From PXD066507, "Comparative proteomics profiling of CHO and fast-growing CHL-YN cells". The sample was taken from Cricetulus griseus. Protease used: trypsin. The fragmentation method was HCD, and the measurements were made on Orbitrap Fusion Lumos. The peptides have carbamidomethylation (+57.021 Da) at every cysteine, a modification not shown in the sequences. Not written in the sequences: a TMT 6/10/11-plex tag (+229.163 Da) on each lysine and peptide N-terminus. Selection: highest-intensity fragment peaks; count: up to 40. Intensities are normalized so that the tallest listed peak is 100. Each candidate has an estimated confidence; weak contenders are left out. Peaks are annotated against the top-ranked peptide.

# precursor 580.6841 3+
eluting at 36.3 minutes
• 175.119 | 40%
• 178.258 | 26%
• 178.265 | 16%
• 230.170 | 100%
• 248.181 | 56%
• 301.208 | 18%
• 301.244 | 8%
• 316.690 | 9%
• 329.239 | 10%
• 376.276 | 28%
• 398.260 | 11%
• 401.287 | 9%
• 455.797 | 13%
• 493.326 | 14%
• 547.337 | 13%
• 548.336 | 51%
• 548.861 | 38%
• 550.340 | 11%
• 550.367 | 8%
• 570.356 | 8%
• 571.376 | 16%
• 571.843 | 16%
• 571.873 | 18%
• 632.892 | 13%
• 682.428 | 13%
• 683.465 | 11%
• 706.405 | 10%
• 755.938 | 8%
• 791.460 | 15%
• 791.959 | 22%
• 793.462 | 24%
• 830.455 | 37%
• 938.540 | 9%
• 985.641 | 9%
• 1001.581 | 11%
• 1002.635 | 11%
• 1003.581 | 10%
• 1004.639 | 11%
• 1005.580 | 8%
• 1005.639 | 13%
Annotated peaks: y1 175.119; y8 830.455; y11++ 706.405; b1 329.239; b4++ 455.797; b8++ 632.892; b9++ 682.428; b2-H2O 398.260; a1 301.244; intact tag 230.170
Ranking: {"VSHKPSGLVMAR": "highly likely"}
Mods: only the fixed ones
Matched intensity: 33%
Observed mass: 1739.030 Da
Order not shown by the fragments: S2-K4, P5-L8, M10-A11